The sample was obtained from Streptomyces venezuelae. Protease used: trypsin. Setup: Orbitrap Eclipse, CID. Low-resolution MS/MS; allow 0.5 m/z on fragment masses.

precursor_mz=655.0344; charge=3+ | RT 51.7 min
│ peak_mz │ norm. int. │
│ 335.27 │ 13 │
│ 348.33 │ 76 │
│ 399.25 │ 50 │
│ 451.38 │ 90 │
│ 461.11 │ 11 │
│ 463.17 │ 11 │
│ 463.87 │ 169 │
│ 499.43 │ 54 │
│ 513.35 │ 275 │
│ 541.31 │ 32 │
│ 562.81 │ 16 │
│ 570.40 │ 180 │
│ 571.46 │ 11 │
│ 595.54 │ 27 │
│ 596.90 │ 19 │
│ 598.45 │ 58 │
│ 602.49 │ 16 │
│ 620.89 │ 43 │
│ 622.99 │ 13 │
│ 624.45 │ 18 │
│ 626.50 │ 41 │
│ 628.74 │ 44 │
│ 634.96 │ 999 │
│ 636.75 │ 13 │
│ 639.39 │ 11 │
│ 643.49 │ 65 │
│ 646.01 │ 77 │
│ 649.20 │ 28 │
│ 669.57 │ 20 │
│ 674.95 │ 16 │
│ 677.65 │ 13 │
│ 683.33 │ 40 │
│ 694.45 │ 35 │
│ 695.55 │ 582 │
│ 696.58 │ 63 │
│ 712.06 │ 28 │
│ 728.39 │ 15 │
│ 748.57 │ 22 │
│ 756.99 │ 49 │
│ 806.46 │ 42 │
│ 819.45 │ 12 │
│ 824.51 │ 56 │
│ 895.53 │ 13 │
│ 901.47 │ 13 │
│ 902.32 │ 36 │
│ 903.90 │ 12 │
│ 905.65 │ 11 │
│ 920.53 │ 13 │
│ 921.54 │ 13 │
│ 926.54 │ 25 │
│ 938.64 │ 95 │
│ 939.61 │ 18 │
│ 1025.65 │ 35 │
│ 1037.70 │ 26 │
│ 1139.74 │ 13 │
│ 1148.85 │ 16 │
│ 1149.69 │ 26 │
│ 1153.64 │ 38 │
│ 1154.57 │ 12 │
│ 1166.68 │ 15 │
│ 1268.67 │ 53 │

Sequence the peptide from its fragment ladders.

Converting the precursor at m/z 655.0344 (3+) to neutral mass gives 1962.081 Da.

y series (read from the C-terminus; start 19.018, water plus a proton):
y1 451.38: +432.36 = K(+304.21)
y2 598.45: +147.07 = F
y3 695.55: +97.10 = P
y4 824.51: +128.96 = E
y5 938.64: +114.13 = N
y6 1037.70: +99.06 = V
y7 1166.68: +128.98 = E
The whole peptide (MH+) lies 796.41 above the last y ion, matching a stretch of undetermined residues

Reading the b ions from the N-terminus, with a proton (1.007) as the start:
b2 541.31: +540.30 = tentatively H + V, after taking off the terminal +304.21, order unknown
b3 669.57: +128.26 = Q
b5 926.54: +256.97 = tentatively A + W, or C(+57.02) + P, or E + Q, or R + T, order unknown
b6 1025.65: +99.11 = V
b8 1268.67: +243.02 = tentatively D + Q, or E + N, or G + W, or R + S, order unknown
From the end of the b ladder to the whole peptide (MH+, less water): 676.41 = a stretch of undetermined residues

Joining the ladders at b 669.57 and y 1166.68: 127.85 = Q

Partial sequence: {540.30}QQEVNEPFK[+304.2071].

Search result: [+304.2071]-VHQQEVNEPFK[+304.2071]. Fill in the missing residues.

[+304.2071]-VH weighs 540.334, for the gap of 540.30.
Calculated mass 1962.082 Da; observed 1962.081 Da.

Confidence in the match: firm
Peaks accounted for: 348.33 = y3^2; 399.25 = b4^2; 451.38 = y1; 463.87 = b5^2; 513.35 = b6^2 or a2; 541.31 = b2; 570.40 = b7^2; 598.45 = y2; 634.96 = b8^2; 669.57 = b3; 683.33 = b9^2; 695.55 = y3; 696.58 = y3 M+1; 712.06 = y9^2; 756.99 = b10^2; 806.46 = y4-H2O; 824.51 = y4; 926.54 = b5; 938.64 = y5; 939.61 = y5 M+1; 1025.65 = b6; 1037.70 = y6; 1149.69 = y7-NH3; 1166.68 = y7; 1268.67 = b8